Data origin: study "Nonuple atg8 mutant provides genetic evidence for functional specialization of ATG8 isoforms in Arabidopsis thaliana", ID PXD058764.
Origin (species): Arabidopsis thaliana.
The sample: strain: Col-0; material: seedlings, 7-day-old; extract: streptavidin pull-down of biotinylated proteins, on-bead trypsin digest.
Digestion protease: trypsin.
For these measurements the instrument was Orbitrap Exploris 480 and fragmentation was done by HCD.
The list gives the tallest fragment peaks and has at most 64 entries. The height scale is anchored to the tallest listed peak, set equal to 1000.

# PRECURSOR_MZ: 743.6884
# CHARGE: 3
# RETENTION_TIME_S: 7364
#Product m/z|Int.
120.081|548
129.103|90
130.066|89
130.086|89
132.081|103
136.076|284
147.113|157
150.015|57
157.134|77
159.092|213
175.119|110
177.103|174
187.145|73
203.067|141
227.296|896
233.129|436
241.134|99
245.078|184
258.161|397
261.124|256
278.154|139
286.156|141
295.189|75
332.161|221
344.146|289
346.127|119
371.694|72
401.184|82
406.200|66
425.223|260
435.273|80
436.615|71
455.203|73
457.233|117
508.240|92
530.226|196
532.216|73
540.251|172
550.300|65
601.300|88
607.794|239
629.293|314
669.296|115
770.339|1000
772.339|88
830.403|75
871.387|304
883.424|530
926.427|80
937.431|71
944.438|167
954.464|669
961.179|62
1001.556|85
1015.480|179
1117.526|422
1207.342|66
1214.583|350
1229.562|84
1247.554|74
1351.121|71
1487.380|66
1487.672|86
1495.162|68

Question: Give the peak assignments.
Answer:
- 120.081: Imm-F
- 129.103: y1-H2O
- 130.086: y1-NH3
- 136.076: Imm-Y
- 147.113: y1
- 159.092: Imm-W
- 203.067: int. SD
- 245.078: int. DE
- 258.161: a2
- 261.124: y2-NH3
- 278.154: y2
- 286.156: b2
- 332.161: int. APY
- 344.146: int. VDE
- 346.127: int. TED
- 401.184: b3
- 425.223: y3
- 457.233: int. DEVI
- 530.226: b4
- 540.251: y4
- 601.300: a5
- 607.794: y10^2
- 629.293: b5
- 669.296: y5
- 770.339: y6
- 883.424: y7
- 926.427: b8-H2O
- 937.431: y8-NH3
- 944.438: b8
- 954.464: y8
- 1015.480: b9
- 1117.526: y9
- 1214.583: y10
- 1487.672: y13

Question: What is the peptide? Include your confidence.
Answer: WVDEVISDAPYAITEDFMK
Assignment confidence: very high
Runners-up: none in contention

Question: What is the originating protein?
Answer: Ethanolamine-phosphate cytidylyltransferase (PECT1, Q9ZVI9), residues 117 to 135.

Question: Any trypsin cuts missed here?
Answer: The peptide contains none.

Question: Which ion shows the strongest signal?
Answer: m/z 770.339: y6, the last 6 residues (TEDFMK), charge 1+.

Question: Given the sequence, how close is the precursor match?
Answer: Error +3.9 ppm vs. calculated m/z 743.6855.